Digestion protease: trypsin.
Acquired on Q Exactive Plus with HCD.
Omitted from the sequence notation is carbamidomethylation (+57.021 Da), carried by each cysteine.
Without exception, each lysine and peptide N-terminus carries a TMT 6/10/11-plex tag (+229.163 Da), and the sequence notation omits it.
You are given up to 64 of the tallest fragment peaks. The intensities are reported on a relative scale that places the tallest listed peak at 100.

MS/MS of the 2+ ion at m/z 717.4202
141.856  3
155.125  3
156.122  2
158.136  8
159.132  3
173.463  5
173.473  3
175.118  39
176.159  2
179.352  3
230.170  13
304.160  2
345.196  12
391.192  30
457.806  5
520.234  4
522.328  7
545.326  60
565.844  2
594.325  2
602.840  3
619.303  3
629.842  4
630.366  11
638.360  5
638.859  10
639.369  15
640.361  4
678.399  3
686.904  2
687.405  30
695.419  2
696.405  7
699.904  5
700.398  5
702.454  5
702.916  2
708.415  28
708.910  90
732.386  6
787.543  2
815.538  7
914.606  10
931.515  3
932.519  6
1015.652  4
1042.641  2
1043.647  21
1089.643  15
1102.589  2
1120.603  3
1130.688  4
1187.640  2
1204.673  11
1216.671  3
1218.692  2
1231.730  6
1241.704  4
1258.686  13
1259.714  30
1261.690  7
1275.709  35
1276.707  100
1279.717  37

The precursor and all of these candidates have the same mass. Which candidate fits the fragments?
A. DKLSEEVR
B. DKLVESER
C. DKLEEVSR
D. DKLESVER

B, sequence DKLVESER. How many b and y ions match? 10 for A, 19 for B, 10 for C and 13 for D.

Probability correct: 0.99
Explained peaks:
175.12  y1
230.17  intact tag
304.16  y2
345.20  b1
391.19  y3
457.81  b4^2
520.23  y4
522.33  b5^2
545.33  y7^2
565.84  b6^2
619.30  y5
630.37  b7^2
702.45  b2
708.42  precursor-H2O^2
708.91  precursor-NH3^2
732.39  y6
787.54  a3
815.54  b3
914.61  b4
1015.65  a5
1043.65  b5
1089.64  y7
1130.69  b6
1231.73  a7
1241.70  b7-H2O
1259.71  b7